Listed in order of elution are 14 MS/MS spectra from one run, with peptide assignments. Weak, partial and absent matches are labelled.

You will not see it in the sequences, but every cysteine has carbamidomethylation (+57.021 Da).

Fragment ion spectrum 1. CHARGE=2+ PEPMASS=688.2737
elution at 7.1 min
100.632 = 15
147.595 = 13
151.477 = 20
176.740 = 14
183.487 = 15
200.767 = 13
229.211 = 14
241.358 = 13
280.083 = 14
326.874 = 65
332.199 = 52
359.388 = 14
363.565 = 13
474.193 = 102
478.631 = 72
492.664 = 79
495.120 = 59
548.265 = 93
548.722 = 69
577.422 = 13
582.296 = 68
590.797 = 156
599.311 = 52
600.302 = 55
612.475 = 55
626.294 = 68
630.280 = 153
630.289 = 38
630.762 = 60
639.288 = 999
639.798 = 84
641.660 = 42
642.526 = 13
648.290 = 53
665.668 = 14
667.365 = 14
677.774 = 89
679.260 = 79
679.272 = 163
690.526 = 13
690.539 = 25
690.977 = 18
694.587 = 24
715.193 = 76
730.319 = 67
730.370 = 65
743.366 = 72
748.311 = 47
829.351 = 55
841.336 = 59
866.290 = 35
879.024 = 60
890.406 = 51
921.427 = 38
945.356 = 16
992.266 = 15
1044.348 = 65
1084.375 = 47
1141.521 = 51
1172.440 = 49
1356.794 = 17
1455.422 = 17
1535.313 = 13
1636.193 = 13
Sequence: HRS(+79.97)SS(+79.97)LESQGK
ID confidence: long shot
Alternative assignments: HRSS(+79.97)S(+79.97)LESQGK (long shot); HRSS(+79.97)SLES(+79.97)QGK (long shot); HRS(+79.97)SSLES(+79.97)QGK (long shot)
Too few site-determining ions to place the modification firmly.
Labelled peaks under the best match: 332.20: y3, 548.27: y5, 639.29: prec-H3PO4²⁺, 679.27: prec-H2O²⁺, 715.19: b5, 730.37: y7-H3PO4, 1044.35: b8

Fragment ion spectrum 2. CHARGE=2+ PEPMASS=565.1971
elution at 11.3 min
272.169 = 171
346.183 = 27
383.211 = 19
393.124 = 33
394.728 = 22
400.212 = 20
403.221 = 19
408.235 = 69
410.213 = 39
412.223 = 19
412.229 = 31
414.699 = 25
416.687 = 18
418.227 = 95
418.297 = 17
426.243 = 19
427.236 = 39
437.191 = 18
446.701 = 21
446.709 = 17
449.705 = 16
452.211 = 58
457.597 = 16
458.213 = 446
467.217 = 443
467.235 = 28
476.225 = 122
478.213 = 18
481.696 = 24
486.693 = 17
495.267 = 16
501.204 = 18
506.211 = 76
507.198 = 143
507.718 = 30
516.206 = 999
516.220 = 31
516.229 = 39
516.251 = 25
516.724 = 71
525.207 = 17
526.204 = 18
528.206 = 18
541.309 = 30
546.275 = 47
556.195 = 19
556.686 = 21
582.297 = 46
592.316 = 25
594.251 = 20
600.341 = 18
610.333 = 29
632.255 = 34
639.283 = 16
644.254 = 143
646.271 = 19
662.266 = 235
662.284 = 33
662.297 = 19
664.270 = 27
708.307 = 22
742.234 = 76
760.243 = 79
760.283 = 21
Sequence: not identified

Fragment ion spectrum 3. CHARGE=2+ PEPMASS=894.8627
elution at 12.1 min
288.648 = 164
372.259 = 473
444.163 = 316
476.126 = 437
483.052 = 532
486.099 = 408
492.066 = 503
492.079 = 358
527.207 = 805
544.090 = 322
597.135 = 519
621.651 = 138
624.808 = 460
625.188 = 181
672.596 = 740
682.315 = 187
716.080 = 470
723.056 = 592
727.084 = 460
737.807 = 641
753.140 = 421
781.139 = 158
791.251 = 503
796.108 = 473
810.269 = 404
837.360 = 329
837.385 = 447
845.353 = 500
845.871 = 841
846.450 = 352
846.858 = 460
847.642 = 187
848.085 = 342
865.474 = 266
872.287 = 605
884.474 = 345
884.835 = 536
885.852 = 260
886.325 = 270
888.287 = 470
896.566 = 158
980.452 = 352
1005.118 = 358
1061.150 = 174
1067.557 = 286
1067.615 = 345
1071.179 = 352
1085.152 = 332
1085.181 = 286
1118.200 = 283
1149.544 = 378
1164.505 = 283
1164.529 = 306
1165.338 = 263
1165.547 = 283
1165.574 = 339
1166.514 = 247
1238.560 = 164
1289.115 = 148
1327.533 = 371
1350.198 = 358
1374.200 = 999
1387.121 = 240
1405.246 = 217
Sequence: AEDGAT(+79.97)PSPSNET(+79.97)PKK
ID confidence: very likely
Alternative assignments: none in contention
Source protein: Myristoylated alanine-rich C-kinase substrate (MARCKS, P29966); Protein positions: 138-153
Labelled peaks: 372.26: y3, 527.21: b6-H3PO4, 625.19: b6, 682.32: y5, 791.25: b8-H2O, 845.87: prec-H3PO4²⁺, 885.85: prec-H2O²⁺, 980.45: y8, 1164.53: y10, 1327.53: y11-H2O

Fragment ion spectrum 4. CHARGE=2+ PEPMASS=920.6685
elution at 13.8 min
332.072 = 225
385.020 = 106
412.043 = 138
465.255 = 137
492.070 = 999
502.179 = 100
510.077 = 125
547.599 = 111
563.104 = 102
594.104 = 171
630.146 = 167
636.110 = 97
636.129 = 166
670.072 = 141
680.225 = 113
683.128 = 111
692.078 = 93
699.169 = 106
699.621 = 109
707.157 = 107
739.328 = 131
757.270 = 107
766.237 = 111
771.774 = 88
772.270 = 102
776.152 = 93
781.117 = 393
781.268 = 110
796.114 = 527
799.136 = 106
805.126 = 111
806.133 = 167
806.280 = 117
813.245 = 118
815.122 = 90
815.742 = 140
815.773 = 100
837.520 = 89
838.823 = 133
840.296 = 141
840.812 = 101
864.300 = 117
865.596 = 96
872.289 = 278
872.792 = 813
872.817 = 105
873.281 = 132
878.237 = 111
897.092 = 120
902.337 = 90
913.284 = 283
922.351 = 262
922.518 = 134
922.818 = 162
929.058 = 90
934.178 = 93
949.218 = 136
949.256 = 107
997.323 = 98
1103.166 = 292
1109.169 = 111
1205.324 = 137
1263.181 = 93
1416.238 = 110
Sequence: no peptide assigned

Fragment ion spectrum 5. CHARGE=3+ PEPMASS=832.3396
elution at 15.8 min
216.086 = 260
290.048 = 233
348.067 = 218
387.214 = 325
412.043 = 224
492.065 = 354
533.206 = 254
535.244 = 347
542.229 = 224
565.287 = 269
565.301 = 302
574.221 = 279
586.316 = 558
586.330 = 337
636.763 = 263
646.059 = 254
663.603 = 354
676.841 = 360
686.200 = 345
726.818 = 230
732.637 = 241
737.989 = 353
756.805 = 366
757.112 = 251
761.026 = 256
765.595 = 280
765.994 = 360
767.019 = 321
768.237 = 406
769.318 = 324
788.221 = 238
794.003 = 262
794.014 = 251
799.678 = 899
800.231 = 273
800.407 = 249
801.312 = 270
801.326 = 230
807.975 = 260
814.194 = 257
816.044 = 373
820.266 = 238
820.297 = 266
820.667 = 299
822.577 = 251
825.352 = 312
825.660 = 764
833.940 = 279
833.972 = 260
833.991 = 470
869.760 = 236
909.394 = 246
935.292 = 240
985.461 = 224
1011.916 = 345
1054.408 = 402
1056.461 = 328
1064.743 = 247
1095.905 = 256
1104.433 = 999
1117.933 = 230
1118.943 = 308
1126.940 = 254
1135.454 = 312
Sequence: STVT(+79.97)GERQSGDGQES(+79.97)TEPVENK
ID confidence: long shot
Alternative assignments: STVTGERQS(+79.97)GDGQES(+79.97)TEPVENK (long shot); S(+79.97)TVTGERQSGDGQES(+79.97)TEPVENK (long shot)
Too few site-determining ions to place the modification firmly.
Labelled peaks under the best match: 542.23: b10²⁺, 586.32: y5, 756.81: b14²⁺, 799.68: prec-H3PO4³⁺, 1104.43: y19²⁺, 1117.93: b20²⁺

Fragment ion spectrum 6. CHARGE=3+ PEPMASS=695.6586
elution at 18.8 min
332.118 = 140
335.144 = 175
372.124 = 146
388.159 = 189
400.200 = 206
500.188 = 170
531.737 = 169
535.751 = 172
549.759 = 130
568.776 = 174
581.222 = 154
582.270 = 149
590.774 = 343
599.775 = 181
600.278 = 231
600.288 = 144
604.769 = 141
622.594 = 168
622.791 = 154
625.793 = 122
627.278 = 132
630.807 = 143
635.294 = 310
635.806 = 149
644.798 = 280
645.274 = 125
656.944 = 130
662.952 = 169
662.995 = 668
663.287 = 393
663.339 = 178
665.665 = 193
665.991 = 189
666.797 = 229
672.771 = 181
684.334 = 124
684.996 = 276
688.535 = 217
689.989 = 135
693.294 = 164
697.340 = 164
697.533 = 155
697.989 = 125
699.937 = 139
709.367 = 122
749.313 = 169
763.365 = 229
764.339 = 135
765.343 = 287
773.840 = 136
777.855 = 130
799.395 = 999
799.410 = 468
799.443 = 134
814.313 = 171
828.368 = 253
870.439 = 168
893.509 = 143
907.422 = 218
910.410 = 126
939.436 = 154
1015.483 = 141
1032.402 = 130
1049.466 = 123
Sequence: DRVGQGWSYS(+79.97)AVQDIPAR
ID confidence: likely
Alternative assignments: DRVGQGWS(+79.97)YSAVQDIPAR (long shot); DRVGQGWSY(+79.97)SAVQDIPAR (long shot)
Too few site-determining ions to place the modification firmly.
Source protein: Ryanodine receptor 1 (RYR1, P21817); Protein positions: 998-1015
Labelled peaks under the best match: 400.20: b7²⁺, 600.28: y10²⁺, 644.80: b12-H3PO4²⁺, 663.00: prec-H3PO4³⁺, 689.99: prec-NH3³⁺, 749.31: b13-NH3²⁺, 765.34: y13²⁺, 799.40: b7, 907.42: y16²⁺, 1049.47: b9

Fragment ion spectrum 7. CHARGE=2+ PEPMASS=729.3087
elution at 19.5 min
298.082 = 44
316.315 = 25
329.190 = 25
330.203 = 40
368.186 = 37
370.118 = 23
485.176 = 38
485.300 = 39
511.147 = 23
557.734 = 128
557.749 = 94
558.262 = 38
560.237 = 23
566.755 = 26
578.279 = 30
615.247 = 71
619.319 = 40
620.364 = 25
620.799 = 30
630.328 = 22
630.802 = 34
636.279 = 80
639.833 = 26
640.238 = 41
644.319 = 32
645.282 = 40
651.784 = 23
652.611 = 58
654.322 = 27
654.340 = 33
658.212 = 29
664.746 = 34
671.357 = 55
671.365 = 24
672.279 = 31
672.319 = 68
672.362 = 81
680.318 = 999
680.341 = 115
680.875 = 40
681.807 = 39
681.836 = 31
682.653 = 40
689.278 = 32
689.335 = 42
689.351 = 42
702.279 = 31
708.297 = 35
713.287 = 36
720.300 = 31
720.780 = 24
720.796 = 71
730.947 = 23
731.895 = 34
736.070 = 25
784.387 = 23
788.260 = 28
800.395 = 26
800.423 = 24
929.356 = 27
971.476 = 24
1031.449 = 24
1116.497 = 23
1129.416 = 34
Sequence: VEDS(+79.97)FEGERPGR
ID confidence: near certain
Alternative assignments: none in contention
Source protein: BEN domain-containing protein 3 (BEND3, Q5T5X7); Protein positions: 513-524
Labelled peaks: 329.19: y3, 485.30: y4, 511.15: b4, 557.73: y9²⁺, 560.24: b5-H3PO4, 615.25: y10²⁺, 654.34: y6-NH3, 658.21: b5, 671.36: y6, 680.32: prec-H3PO4²⁺, 689.28: b6-H3PO4, 720.30: prec-H2O²⁺, 720.80: prec-NH3²⁺, 800.40: y7, 1031.45: b9-H3PO4, 1129.42: b9

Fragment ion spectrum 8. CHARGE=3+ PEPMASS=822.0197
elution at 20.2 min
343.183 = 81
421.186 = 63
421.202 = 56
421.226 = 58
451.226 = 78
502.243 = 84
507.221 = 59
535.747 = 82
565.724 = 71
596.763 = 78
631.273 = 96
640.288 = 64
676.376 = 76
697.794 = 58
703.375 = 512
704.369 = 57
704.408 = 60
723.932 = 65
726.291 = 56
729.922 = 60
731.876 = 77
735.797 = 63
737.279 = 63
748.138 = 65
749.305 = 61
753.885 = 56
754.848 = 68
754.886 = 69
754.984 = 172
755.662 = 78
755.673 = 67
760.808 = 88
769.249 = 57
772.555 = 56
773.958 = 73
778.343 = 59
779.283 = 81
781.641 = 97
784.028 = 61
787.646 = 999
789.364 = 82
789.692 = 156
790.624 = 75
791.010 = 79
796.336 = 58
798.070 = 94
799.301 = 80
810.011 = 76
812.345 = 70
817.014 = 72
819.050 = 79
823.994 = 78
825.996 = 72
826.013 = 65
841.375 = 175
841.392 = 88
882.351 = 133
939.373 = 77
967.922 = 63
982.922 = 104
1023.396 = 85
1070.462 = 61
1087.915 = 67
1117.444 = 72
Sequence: RGSTTSIPS(+79.97)PQSDGGDPNQPDDR
ID confidence: very likely
Alternative assignments: none in contention
Source protein: Nucleotidyltransferase MB21D2 (MB21D2, Q8IYB1); Protein positions: 431-453
Labelled peaks: 343.18: b7-H2O²⁺, 421.19: y7²⁺, 507.22: y9²⁺, 596.76: b11²⁺, 631.27: b12-H2O²⁺, 640.29: b12²⁺, 697.79: b13²⁺, 703.38: b7, 749.31: y14²⁺, 789.36: prec-H3PO4³⁺, 789.69: prec-H3PO4³⁺+i, 812.35: b16²⁺, 841.38: y7, 939.37: y8-NH3, 982.92: y19-H3PO4²⁺, 1023.40: y19-NH3²⁺, 1070.46: y10, 1117.44: y21-NH3²⁺

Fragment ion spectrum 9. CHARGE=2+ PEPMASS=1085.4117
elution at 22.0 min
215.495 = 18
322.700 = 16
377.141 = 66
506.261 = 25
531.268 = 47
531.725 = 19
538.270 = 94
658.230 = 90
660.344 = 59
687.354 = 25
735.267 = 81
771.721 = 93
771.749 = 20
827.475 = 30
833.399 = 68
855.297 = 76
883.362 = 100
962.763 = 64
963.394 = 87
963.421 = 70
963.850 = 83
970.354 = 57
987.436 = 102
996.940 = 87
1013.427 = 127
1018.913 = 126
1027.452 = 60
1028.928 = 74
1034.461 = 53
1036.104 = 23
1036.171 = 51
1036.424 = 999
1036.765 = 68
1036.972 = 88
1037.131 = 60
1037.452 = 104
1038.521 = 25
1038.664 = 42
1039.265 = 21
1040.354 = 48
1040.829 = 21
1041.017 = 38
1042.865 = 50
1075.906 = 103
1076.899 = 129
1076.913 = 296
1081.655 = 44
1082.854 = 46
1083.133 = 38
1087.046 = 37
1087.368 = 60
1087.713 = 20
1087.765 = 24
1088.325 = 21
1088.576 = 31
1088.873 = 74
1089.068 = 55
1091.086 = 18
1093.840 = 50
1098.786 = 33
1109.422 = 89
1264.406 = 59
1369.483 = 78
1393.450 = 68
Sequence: KDSNELS(+79.97)DS(+79.97)AGEEDSADLK
ID confidence: toss-up
Alternative assignments: KDS(+79.97)NELS(+79.97)DSAGEEDSADLK (long shot); KDS(+79.97)NELSDS(+79.97)AGEEDSADLK (long shot)
Too few site-determining ions to place the modification firmly.
Source protein: ATPase MORC2 (MORC2, Q9Y6X9); Protein positions: 771-789
Labelled peaks under the best match: 963.42: y9, 963.85: y17²⁺, 1034.46: y10, 1036.42: prec-H3PO4²⁺, 1076.90: prec-NH3²⁺, 1264.41: b11, 1393.45: b12

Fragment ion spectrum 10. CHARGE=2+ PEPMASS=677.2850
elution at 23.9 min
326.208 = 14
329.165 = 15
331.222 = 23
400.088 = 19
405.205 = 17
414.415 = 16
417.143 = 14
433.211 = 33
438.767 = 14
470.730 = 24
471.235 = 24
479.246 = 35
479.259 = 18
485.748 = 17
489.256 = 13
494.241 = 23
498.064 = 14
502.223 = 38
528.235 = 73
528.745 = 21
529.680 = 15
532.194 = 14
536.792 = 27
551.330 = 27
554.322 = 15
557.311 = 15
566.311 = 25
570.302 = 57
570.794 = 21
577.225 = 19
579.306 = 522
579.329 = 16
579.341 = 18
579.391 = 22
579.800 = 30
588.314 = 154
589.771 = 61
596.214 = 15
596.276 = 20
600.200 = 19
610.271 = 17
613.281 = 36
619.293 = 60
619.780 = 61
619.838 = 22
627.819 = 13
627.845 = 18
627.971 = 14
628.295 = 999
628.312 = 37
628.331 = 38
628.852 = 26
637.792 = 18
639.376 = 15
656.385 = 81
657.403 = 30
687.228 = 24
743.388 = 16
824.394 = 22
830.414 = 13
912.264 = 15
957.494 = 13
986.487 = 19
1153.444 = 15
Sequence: SLS(+79.97)YS(+79.97)PVERR
ID confidence: likely
Alternative assignments: SLSY(+79.97)S(+79.97)PVERR (long shot)
Too few site-determining ions to place the modification firmly.
Source protein: Serine/arginine repetitive matrix protein 2 (SRRM2, Q9UQ35); Protein positions: 2690-2699
Labelled peaks under the best match: 331.22: y2, 433.21: b4-H3PO4, 498.06: internal S(+79.97)YS(+79.97), 528.24: y8-H3PO4²⁺, 577.23: y8²⁺, 600.20: b5-H3PO4, 628.30: prec-H3PO4²⁺, 656.39: y5, 1153.44: y8

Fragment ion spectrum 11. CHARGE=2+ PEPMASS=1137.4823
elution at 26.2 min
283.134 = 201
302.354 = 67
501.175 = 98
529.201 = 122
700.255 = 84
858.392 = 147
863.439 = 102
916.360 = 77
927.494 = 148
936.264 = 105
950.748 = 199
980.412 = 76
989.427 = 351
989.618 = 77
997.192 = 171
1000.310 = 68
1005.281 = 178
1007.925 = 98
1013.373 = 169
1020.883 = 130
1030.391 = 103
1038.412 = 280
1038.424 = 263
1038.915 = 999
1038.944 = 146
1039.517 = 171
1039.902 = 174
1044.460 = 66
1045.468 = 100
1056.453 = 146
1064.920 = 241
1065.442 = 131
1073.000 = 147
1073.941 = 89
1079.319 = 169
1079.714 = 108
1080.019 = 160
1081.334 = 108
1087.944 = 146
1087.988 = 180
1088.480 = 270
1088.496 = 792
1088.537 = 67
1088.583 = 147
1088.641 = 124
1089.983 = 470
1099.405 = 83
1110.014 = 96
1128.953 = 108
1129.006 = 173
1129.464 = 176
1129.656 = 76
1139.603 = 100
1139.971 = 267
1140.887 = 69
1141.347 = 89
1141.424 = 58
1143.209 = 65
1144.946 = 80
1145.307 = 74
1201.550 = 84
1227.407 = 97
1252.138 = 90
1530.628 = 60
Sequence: VVPGQFDDADSSDS(+79.97)ENRDLK
ID confidence: toss-up
Alternative assignments: VVPGQFDDADSS(+79.97)DSENRDLK (long shot); VVPGQFDDADS(+79.97)SDSENRDLK (long shot)
Too few site-determining ions to place the modification firmly.
Source protein: Serine/threonine-protein kinase RIO1 (RIOK1, Q9BRS2); Protein positions: 11-30
Labelled peaks under the best match: 858.39: b8, 989.43: y18-H3PO4²⁺, 1038.41: y18²⁺, 1038.42: y8-H2O, 1038.94: y19-H3PO4²⁺, 1044.46: b10, 1087.94: y19²⁺, 1088.50: prec-H3PO4²⁺, 1128.95: prec-NH3²⁺, 1129.46: prec-NH3²⁺+i

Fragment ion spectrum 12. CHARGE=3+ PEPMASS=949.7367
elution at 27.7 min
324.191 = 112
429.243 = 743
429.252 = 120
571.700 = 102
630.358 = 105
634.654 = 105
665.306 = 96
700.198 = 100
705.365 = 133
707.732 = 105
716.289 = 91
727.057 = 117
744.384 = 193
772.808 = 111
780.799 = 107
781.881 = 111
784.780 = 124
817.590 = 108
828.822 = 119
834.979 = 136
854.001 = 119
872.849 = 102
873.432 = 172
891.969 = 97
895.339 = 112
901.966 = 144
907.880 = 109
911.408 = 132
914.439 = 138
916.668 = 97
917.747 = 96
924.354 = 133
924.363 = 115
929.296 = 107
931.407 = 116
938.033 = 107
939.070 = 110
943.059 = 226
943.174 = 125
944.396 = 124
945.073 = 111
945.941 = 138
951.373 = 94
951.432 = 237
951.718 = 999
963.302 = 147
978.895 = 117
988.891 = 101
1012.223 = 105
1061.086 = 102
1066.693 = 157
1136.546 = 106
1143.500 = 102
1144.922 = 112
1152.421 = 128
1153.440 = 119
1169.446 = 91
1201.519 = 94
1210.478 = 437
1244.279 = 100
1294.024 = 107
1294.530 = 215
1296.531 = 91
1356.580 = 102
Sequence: FLADEDREPGSSASS(+79.97)DTEEDSLPANK
ID confidence: long shot
Alternative assignments: FLADEDREPGSSAS(+79.97)SDTEEDSLPANK (long shot); FLADEDREPGSS(+79.97)ASSDTEEDSLPANK (long shot); FLADEDREPGS(+79.97)SASSDTEEDSLPANK (long shot)
Too few site-determining ions to place the modification firmly.
Labelled peaks under the best match: 429.24: y4, 744.38: y7, 872.85: b16²⁺, 873.43: y8, 978.90: b18-H2O²⁺, 1144.92: b21-NH3²⁺, 1153.44: b21²⁺, 1201.52: y11-NH3, 1294.02: b24²⁺, 1294.53: b24²⁺+i

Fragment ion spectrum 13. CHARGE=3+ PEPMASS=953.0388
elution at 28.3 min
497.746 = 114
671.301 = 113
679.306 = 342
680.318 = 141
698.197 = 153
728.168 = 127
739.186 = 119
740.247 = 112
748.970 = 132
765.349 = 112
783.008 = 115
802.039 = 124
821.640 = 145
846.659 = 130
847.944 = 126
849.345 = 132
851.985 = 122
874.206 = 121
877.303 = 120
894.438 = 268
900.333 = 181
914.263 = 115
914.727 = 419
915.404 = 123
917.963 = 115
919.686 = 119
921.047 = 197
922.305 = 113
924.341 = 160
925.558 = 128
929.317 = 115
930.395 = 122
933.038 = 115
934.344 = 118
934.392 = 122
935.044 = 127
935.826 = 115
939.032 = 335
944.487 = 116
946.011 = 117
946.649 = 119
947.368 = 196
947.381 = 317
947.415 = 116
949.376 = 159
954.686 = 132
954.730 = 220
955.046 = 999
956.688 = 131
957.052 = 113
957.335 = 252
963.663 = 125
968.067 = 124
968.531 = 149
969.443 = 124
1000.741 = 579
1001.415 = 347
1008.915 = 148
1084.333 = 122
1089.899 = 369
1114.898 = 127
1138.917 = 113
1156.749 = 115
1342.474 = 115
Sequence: DTS(+79.97)ENADGQSDENKDDYTIPDEYR
ID confidence: long shot
Alternative assignments: DTSENADGQSDENKDDYT(+79.97)IPDEYR (long shot); DT(+79.97)SENADGQSDENKDDYTIPDEYR (long shot)
Too few site-determining ions to place the modification firmly.
Labelled peaks under the best match: 679.31: y5, 698.20: b6, 900.33: b9-H3PO4, 930.40: y15²⁺, 947.37: prec-NH3³⁺, 1089.90: b19²⁺

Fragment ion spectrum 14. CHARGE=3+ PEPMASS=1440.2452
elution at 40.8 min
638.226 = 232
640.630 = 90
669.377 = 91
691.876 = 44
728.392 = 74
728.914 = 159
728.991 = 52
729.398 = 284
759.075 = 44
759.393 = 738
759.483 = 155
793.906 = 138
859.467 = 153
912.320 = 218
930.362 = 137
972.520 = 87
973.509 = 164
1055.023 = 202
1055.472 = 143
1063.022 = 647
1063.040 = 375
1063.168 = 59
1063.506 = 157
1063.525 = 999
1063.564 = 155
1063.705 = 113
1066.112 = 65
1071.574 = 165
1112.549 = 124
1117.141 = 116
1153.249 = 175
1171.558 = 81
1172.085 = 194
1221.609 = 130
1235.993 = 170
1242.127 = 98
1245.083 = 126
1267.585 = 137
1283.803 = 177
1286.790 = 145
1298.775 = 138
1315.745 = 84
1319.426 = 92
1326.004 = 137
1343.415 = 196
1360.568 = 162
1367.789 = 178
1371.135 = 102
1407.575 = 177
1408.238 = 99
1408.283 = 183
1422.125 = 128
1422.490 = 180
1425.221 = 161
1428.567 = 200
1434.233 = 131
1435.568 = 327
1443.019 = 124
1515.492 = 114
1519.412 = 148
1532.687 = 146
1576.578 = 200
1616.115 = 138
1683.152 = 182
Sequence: DETEYEYS(+79.97)GS(+79.97)EEEEEEVPEQEGEPSSIVNVPGESTLR
ID confidence: toss-up
Alternative assignments: DET(+79.97)EYEYSGS(+79.97)EEEEEEVPEQEGEPSSIVNVPGESTLR (long shot); DET(+79.97)EYEYS(+79.97)GSEEEEEEVPEQEGEPSSIVNVPGESTLR (long shot)
Too few site-determining ions to place the modification firmly.
Labelled peaks under the best match: 638.23: b5, 728.39: y14²⁺, 759.39: y7, 912.32: b7-H2O, 972.52: y9, 1063.02: y20²⁺, 1071.57: y10, 1112.55: y21²⁺, 1407.58: prec-H3PO4³⁺, 1434.23: prec-H2O³⁺

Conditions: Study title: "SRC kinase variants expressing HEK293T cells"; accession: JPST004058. In terms of species, the sample is from Homo sapiens. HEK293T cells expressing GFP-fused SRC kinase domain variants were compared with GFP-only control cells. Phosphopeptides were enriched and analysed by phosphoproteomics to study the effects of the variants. The sample: strain: HEK293T; material: cell lysate; extract: TiO2 phosphopeptide enrichment; genotype: GFP only (control). Proteins were cut into peptides with trypsin.